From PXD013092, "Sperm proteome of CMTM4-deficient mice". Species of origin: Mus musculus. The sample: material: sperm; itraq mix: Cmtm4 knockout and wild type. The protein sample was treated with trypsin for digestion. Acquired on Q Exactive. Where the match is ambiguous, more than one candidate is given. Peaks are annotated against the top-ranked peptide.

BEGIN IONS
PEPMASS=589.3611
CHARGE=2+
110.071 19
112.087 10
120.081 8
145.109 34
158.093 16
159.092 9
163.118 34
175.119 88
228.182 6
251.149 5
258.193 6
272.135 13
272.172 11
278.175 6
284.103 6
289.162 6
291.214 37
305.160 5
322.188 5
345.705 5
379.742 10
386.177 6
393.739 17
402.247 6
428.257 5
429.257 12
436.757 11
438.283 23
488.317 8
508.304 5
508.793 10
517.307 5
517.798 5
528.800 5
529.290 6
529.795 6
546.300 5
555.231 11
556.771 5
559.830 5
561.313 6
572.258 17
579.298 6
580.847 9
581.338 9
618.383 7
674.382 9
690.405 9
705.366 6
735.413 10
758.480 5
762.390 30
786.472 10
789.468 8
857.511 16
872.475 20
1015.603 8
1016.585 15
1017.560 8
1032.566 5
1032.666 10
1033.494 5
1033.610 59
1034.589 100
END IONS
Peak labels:
175.12 y1
488.32 y4
674.38 y6
690.41 b4
345.71 b4^2
789.47 b5
158.09 y1-NH3
436.76 b6-H2O^2
580.85 precursor-NH3^2
112.09 R-NH3 immonium
145.11 whole tag
Sequence: [+144.1021]-SK[+144.1021]GEVTLR, 95%
PTMs: an iTRAQ 4-plex tag on the N-terminus and an iTRAQ 4-plex tag on K2
Chemical formula: C45[13C]6H92N14[15N]2O15
Theoretical neutral mass: 1176.7070 Da
Mass error: +0.5 ppm
Cleavages seen: 4 of 7
Observed mass: 1176.708 Da